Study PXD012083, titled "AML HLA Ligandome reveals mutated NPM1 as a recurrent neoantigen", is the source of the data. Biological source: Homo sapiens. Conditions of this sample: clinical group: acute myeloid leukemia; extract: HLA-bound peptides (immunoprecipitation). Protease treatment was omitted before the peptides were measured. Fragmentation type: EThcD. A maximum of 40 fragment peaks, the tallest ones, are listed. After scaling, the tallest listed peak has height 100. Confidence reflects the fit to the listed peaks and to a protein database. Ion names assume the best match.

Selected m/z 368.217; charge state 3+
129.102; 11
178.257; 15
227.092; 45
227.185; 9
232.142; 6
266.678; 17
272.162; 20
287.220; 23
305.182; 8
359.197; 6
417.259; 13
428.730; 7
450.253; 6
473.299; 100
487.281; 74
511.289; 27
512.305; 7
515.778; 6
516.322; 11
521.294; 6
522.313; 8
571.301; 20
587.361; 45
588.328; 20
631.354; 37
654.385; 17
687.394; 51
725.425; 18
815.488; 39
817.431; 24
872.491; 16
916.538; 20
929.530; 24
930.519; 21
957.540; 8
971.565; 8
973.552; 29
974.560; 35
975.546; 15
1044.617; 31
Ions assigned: 305.182 y3, 266.678 y5++, 417.259 z4, 516.322 z5, 631.354 z6, 817.431 z7, 930.519 z8, 571.301 b4, 450.253 b7++, 287.220 c2, 473.299 c3, 588.328 c4, 687.394 c5, 815.488 c6, 916.538 c7, 973.552 c8, 487.281 c8++, 129.102 y1-H2O, 974.560 c8 isotope
Likeliest peptide: RIWDVKTGK - high, 99%
PTMs: none; Calculated mass: 1101.6295 Da; Explained intensity: 62%; Bond coverage: 8 of 8; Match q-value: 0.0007; Protein match: WD repeat-containing protein 5 (WDR5, P61964); Measured neutral mass: 1101.629 Da; Stretches of unproven order: none